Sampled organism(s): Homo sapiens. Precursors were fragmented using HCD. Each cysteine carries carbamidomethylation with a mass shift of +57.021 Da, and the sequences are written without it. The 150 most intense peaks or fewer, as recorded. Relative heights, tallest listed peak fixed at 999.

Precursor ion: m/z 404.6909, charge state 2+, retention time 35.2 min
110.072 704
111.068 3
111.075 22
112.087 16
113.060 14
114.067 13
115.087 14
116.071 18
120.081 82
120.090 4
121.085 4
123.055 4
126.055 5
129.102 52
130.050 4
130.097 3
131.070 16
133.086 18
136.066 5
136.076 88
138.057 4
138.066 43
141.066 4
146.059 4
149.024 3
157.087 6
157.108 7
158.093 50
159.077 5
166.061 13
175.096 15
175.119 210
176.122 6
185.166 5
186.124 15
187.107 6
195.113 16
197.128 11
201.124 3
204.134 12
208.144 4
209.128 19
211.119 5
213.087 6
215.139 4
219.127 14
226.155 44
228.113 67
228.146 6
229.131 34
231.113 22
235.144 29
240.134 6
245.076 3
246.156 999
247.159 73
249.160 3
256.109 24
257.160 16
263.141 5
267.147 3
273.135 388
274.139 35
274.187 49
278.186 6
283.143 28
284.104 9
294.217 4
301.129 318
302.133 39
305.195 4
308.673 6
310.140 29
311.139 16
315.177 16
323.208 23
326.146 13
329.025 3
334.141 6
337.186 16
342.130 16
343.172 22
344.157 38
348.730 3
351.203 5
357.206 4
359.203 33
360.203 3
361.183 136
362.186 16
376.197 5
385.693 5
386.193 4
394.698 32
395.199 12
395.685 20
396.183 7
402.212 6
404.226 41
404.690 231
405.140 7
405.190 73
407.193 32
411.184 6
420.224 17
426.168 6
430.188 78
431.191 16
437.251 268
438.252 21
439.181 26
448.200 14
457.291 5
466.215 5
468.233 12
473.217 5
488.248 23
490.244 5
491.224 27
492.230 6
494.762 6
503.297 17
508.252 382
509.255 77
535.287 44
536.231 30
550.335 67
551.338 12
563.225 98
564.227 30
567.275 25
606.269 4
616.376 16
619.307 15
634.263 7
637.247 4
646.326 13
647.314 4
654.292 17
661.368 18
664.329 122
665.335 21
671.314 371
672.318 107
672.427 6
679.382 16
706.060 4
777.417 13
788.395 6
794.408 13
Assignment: HYFN(+0.98)AR, probability 99%
Explained intensity: 73% | Bonds covered: 5 of 5 | Species: Homo sapiens | Residues the ladder does not order: none
Fragment annotation:
110.072 → H immonium
111.075 → H immonium isotope
112.087 → R-17 immonium
120.081 → F immonium
121.085 → F immonium isotope
136.076 → Y immonium
157.108 → y1-18
158.093 → y1-17
175.119 → y1
176.122 → y1 isotope
228.146 → y2-18
229.131 → y2-17
246.156 → y2
247.159 → y2 isotope
273.135 → a2
274.139 → a2 isotope
283.143 → internal YF-28
301.129 → b2
302.133 → b2 isotope
311.139 → internal YF
334.141 → internal FN(+0.98)A
343.172 → y3-18
344.157 → y3-17
361.183 → y3
362.186 → y3 isotope
395.685 → p-18^2
396.183 → p-18^2 isotope
404.690 → p^2
405.190 → p^2 isotope
426.168 → internal YFN(+0.98)
430.188 → b3-18
431.191 → b3-18 isotope
448.200 → b3
490.244 → y4-18
491.224 → y4-17
492.230 → y4-17 isotope
508.252 → y4
509.255 → y4 isotope
563.225 → b4
564.227 → b4 isotope
606.269 → a5
634.263 → b5
654.292 → y5-17
671.314 → y5
672.318 → y5 isotope
Probable second peptide in the scan: KPPPDEIYVR [z=3] - b2 226.155, y2 274.187, b3 323.208, y3 437.251, b5 535.287, y4 550.335, b6 664.329, y5 679.382, b7 777.417, y6 794.408